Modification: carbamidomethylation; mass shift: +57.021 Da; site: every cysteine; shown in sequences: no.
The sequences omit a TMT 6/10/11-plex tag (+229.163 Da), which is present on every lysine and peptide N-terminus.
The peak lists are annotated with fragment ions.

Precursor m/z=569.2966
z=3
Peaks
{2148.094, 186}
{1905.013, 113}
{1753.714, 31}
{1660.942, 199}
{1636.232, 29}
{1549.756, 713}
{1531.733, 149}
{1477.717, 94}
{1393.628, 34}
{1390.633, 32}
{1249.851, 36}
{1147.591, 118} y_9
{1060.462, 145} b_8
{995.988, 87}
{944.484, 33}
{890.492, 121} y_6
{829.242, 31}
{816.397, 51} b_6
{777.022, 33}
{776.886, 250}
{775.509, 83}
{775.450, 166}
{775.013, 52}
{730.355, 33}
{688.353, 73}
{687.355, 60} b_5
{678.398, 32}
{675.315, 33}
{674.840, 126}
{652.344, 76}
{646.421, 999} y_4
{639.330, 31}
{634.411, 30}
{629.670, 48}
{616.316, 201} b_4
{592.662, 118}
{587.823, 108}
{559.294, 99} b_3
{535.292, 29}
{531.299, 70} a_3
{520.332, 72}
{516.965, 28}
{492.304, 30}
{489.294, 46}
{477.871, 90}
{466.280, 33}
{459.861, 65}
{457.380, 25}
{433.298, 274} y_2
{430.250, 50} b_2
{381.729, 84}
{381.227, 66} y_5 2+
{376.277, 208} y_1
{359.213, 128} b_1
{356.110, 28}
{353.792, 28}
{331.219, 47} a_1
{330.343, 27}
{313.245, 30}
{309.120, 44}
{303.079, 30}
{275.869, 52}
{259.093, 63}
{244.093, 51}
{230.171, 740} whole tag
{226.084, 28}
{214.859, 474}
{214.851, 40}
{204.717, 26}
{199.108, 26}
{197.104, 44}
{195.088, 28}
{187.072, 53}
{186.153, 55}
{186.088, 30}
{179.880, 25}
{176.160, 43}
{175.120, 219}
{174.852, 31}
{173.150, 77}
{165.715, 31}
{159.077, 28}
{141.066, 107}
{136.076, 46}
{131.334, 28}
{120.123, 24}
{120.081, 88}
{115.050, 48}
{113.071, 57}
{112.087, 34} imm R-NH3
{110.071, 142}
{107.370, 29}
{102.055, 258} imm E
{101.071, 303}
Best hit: EAEGAEEDGRGK
Reliability: almost certain
Precursor mass error: -0.3 ppm; Share of listed intensity explained: 38%; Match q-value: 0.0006; Protein match: Lysine-specific demethylase 4B (KDM4B, O94953); Location: 433-444; Protein's organism: Homo sapiens; Order taken from the database: G9-R10

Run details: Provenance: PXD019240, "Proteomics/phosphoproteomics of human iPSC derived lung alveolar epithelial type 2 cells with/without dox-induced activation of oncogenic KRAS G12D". Sample from Homo sapiens. Recorded for this sample: strain: iPSC line with NKX2-1 GFP and SFTPC tdTomato reporters; material: iPSC-derived alveolar epithelial type 2 cells; genotype: doxycycline-inducible KRAS G12D in AAVS1; extract: whole proteome; tmt mix: doxycycline vs vehicle. Digestion was done with trypsin. Acquisition was done on Q Exactive HF-X. These are deconvoluted peaks, so an ion of higher charge, the precursor included, can appear at its 1+ m/z.